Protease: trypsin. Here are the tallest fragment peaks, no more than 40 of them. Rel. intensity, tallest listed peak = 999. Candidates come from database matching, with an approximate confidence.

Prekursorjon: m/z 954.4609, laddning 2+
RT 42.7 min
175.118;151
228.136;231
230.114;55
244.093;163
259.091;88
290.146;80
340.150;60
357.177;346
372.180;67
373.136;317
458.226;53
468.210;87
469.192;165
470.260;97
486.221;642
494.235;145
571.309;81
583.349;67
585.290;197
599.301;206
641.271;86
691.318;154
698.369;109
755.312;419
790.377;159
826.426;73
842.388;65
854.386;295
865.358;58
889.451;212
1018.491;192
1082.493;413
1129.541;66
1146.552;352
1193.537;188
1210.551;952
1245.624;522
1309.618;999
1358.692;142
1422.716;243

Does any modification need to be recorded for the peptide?
Yes (oxidation on M12).

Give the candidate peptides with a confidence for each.
INEEIVQEVVNM(+15.99)GFDR
Conf.: 0.99

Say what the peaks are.
175.118 -> y1, 228.136 -> b2, 244.093 -> int(NE), 259.091 -> int(EE), 290.146 -> y2, 340.150 -> b3-NH3, 357.177 -> b3, 373.136 -> int(NEE), 458.226 -> a4, 468.210 -> b4-H2O, 469.192 -> b4-NH3, 470.260 -> int(EIVQ), 486.221 -> b4, 494.235 -> y4, 571.309 -> a5, 599.301 -> b5, 641.271 -> y5, 691.318 -> y6-CH4SO, 698.369 -> b6, 755.312 -> y6, 826.426 -> b7, 854.386 -> y7, 889.451 -> y8-CH4SO, 1018.491 -> y9-CH4SO, 1082.493 -> y9, 1146.552 -> y10-CH4SO, 1193.537 -> y10-NH3, 1210.551 -> y10, 1245.624 -> y11-CH4SO, 1309.618 -> y11, 1422.716 -> y12